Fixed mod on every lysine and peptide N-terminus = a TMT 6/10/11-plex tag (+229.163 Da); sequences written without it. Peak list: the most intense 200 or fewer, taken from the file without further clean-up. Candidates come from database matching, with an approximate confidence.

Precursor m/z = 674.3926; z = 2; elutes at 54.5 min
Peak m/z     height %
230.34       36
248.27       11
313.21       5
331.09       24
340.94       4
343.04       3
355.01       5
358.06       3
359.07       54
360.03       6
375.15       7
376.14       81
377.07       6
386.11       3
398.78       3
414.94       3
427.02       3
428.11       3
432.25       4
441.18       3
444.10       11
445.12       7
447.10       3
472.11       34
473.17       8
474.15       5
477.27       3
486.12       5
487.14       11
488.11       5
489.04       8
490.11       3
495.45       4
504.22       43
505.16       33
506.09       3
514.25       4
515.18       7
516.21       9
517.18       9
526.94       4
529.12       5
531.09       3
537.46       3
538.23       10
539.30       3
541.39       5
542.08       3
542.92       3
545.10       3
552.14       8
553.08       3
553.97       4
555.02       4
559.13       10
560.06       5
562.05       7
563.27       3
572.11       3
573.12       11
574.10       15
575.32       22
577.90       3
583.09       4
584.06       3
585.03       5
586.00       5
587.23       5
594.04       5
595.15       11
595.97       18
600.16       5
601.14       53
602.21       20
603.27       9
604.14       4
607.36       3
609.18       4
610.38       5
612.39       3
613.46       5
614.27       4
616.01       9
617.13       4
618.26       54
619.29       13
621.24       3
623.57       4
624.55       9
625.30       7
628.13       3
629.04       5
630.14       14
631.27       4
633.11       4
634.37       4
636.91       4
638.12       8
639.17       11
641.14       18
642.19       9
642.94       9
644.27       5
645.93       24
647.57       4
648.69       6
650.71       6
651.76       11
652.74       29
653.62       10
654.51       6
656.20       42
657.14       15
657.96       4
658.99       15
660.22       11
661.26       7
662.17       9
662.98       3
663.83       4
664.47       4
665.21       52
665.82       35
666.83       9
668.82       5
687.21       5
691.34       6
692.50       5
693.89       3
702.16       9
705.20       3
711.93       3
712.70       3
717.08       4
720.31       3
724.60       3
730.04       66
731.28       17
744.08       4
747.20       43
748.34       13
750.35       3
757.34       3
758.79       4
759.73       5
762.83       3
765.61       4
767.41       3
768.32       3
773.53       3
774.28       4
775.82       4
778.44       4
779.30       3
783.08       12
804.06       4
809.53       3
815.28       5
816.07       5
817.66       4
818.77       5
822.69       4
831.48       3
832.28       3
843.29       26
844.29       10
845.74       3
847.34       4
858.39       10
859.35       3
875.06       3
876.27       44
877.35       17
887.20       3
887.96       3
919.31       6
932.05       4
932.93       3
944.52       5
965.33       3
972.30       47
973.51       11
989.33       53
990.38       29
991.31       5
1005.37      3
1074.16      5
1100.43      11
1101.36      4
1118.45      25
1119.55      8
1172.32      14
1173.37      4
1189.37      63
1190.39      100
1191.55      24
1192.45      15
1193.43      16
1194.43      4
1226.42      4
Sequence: EIEELEK (prob. 95%)
Mods: only the fixed ones
Molecular formula: C54[13C]8H104N10[15N]2O20
Monoisotopic mass: 1346.7699 Da
Mass error: +0.6 ppm
Matched intensity: 35%
Cleavages seen: 6 of 6
Observed mass: 1346.771 Da
Order not shown by the fragments: none
Fragment annotation: 331.09 a(1) | 359.07 b(1) | 360.03 b(1) M+1 | 376.14 y(1) | 377.07 y(1) M+1 | 444.10 a(2) | 472.11 b(2) | 473.17 b(2) M+1 | 487.14 y(2)-H2O | 505.16 y(2) | 506.09 y(2) M+1 | 573.12 a(3) | 600.16 y(3)-H2O | 601.14 b(3) | 602.21 b(3) M+1 | 618.26 y(3) | 619.29 y(3) M+1 | 665.21 parent-H2O++ | 702.16 a(4) | 747.20 y(4) | 748.34 y(4) M+1 | 843.29 b(5) | 844.29 b(5) M+1 | 876.27 y(5) | 877.35 y(5) M+1 | 972.30 b(6) | 989.33 y(6) | 990.38 y(6) M+1

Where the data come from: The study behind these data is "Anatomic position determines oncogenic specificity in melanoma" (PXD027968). This one is from Homo sapiens. The study asks why CRKL amplification drives acral melanoma and identifies CRKL interaction partners by immunoprecipitation mass spectrometry. A melanoma cell line overexpressing V5-tagged CRKL was compared with one overexpressing untagged CRKL, with anti-V5 pull-downs in replicates combined into one TMT11-plex set. For digestion, trypsin was used. MS/MS on Orbitrap Fusion Lumos, fragmentation by CID. Fragment m/z values are accurate only to about 0.5.